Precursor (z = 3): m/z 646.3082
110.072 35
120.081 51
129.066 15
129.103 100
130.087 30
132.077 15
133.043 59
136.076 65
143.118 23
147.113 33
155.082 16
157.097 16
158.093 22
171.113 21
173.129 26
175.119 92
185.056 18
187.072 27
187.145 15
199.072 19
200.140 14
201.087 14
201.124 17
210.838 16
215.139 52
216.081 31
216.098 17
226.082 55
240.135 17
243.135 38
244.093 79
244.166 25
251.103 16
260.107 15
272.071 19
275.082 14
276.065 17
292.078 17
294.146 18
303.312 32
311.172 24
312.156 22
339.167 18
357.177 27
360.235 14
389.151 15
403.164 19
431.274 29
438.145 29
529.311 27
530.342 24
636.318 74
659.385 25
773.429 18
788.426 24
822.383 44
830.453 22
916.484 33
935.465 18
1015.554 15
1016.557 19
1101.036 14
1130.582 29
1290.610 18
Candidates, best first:
#1 IEC(cam)MLC(cam)DVQEEVAGKR | 0.90
Modifications: carbamidomethylation on C3 and carbamidomethylation on C6; Calculated mass: 1935.8853 Da; Share of listed intensity explained: 30%; Cleavages seen: 12 of 15; From protein: Protein mono-ADP-ribosyltransferase PARP9 (Parp9, Q8CAS9); Measured neutral mass: 1935.903 Da
Labelled peaks: y1 at 175.119 | y3 at 360.235 | y4 at 431.274 | y5 at 530.342 | y6 at 659.385 | y7 at 788.426 | y8 at 916.484 | y9 at 1015.554 | y10 at 1130.582 | y11 at 1290.610 | b2 at 243.135 | b3 at 403.164 | y1-NH3 at 158.093 | a2 at 215.139 | VQE-H2O internal at 339.167 | VQE internal at 357.177 | LC(cam)D internal at 389.151 | immonium C(cam) at 133.043

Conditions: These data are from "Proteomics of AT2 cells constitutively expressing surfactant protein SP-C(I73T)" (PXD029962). organism=Mus musculus. Sample conditions: strain: C57BL/6J; material: isolated lung alveolar type 2 cells; genotype: Sftpc I73T knock-in (I73T/CreERT). Digestion was done with trypsin. Instrument: Q Exactive HF, HCD.